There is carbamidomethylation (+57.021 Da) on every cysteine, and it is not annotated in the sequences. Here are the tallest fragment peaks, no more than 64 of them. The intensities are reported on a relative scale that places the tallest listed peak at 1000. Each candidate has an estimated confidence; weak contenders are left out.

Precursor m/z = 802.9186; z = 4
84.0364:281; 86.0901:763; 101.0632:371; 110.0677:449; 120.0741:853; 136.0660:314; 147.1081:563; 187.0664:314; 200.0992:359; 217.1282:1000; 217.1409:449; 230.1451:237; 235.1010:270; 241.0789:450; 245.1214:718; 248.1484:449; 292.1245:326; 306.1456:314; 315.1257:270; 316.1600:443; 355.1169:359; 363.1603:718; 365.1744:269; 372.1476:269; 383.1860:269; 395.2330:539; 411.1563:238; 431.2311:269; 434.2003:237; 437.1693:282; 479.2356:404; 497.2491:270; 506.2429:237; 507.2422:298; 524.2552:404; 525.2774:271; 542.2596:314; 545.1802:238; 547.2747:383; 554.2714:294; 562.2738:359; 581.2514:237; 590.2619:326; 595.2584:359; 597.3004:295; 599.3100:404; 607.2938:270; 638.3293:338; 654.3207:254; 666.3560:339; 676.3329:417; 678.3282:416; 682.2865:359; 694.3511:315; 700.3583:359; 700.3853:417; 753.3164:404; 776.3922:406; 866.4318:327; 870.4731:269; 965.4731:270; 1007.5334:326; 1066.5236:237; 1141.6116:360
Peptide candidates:
1. MIAQYAIGGQEGLLVLGTDHAAEAVTGFFTK (prob. 0.60)
2. another sequence or form (prob. 0.40)
Marked peaks: 395.2330 y3+; 217.1409 a2+; 678.3282 b6+; 599.3100 y5+; 1141.6116 y11+; 700.3583 y6+; 590.2619 b5-NH3+; 525.2774 y4-NH3+; 607.2938 b5+; 870.4731 y8+

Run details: Sample source (organism): Bacillus subtilis. The sample: extract: phosphopeptide enrichment. The sample was digested using trypsin. Which instrument? TripleTOF 5600.